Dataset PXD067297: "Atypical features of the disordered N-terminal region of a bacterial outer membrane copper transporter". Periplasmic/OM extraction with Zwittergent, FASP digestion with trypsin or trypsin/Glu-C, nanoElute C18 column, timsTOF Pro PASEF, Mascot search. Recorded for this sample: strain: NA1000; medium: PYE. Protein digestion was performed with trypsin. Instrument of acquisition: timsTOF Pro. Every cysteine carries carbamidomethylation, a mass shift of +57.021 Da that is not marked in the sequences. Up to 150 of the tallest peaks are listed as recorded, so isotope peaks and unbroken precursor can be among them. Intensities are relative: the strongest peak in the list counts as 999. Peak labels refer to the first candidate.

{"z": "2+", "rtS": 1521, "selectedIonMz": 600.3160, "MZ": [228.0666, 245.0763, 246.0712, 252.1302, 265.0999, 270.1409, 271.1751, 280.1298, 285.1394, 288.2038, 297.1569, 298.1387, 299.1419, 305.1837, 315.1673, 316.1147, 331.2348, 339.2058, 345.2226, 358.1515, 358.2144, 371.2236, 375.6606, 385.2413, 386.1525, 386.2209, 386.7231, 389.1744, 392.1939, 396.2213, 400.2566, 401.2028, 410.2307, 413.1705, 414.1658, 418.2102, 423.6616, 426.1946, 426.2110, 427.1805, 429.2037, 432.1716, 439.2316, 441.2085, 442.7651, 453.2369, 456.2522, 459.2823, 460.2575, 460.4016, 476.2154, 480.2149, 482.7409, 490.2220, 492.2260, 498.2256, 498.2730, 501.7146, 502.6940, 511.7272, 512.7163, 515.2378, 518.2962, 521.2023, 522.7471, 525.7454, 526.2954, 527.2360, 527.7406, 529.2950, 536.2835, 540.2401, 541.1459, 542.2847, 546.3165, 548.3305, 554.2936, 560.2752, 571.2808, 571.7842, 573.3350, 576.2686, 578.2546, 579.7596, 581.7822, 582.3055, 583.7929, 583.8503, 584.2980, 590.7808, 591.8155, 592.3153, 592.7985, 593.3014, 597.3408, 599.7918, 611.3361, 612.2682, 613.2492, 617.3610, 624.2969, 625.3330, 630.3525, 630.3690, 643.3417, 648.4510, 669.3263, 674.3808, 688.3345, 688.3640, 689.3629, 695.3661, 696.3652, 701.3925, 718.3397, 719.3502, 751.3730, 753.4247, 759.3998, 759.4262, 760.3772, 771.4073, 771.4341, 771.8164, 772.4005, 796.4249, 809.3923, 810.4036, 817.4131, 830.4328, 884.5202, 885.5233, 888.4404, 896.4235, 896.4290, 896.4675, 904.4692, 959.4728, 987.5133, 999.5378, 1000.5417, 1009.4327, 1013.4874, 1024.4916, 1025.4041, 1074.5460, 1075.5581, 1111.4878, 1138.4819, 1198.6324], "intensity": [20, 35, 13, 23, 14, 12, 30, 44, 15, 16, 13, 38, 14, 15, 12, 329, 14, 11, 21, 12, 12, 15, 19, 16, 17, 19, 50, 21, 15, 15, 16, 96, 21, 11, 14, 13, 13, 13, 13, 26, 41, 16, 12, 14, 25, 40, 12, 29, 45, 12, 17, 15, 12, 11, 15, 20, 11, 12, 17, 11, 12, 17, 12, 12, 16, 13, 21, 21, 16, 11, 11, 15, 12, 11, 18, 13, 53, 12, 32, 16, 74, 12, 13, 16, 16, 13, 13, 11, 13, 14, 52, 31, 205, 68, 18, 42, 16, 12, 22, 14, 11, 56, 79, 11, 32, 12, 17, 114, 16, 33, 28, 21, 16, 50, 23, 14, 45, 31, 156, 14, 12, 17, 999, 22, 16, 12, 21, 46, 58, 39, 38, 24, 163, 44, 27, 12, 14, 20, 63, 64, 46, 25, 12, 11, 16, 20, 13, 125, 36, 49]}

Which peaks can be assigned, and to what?
331.2348 [y3 +LAK] | 546.3165 [y6 +SGA] | 617.3610 [y7 +A] | 674.3808 [y8 +G] | 771.4341 [y9 +P] | 386.2209 [y9^2] | 884.5202 [y10 +L] | 442.7651 [y10^2] | 999.5378 [y11 +D] | 316.1147 [b3 +AED] | 429.2037 [b4 +L] | 385.2413 [y4-NH3] | 529.2950 [y6-NH3] | 753.4247 [y9-H2O] | 401.2028 [a4] | 591.8155 [parent-NH3^2] | 441.2085 [int(PGASGA)] | 592.3153 [parent-NH3^2 M+1] | 885.5233 [y10 M+1] | 1000.5417 [y11 M+1]

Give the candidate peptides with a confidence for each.
AEDLPGASGALAK
Est. probability: 0.99
Close rivals: nothing close
Probably mixed in: QLEEAGADIVR [z=2] - 573.3350 [y5] | 630.3525 [y6] | 701.3925 [y7] | 830.4328 [y8] | 959.4728 [y9]